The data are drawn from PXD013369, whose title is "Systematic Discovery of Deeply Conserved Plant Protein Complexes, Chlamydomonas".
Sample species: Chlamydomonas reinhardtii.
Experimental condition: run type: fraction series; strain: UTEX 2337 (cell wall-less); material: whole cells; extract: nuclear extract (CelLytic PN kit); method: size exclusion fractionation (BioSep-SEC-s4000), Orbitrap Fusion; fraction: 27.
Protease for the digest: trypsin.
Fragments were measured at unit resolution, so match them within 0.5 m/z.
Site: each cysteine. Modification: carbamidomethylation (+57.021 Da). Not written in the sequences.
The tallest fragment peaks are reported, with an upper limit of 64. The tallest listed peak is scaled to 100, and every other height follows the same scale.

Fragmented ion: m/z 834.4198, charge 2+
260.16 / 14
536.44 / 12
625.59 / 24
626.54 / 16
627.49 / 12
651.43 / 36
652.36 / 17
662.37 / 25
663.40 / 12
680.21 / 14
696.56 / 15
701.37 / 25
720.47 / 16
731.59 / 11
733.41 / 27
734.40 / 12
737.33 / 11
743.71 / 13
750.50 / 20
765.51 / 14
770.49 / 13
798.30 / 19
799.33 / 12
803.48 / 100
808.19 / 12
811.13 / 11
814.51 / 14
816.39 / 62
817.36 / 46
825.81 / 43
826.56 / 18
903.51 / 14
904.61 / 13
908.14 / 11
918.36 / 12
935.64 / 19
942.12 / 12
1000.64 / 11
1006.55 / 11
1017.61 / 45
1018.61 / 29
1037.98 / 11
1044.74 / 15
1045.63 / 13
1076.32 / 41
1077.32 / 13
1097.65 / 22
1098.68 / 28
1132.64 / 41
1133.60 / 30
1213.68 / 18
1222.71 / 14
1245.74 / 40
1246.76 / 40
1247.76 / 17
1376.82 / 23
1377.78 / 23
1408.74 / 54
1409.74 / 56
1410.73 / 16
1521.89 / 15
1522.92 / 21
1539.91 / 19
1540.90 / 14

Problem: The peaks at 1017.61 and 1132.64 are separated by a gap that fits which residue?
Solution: The difference is 115.03, which corresponds to aspartate (D), residue mass 115.03.

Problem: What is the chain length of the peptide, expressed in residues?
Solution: Peptide length = 15 residues.

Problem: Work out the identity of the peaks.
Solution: {"260.16": "y2", "662.37": "y6", "733.41": "y7", "903.51": "y9", "1017.61": "y10", "1132.64": "y11", "1245.74": "y12", "1376.82": "y13", "1539.91": "y14", "770.49": "y14^2", "536.44": "b4", "651.43": "b5", "765.51": "b6", "935.64": "b8", "1006.55": "b9", "1222.71": "b11", "1408.74": "b13", "1521.89": "b14", "825.81": "p-H2O^2", "652.36": "b5+i", "663.40": "y6+i", "734.40": "y7+i", "1018.61": "y10+i", "1133.60": "y11+i", "1377.78": "y13+i", "1409.74": "b13+i", "1540.90": "y14+i"}

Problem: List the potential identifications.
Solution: KYMIDNGLASEADIK
Match confidence: near certain
Lower-ranked matches: -

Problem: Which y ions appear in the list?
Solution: y2, y6, y7, y9, y10, y11, y12, y13 and y14.

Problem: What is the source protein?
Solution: Pyruvate dehydrogenase E1 component subunit alpha (CHLRE_02g099850v5, A0A2K3E272), residues 390 to 404.

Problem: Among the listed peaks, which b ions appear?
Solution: b4, b5, b6, b8, b9, b11, b13 and b14.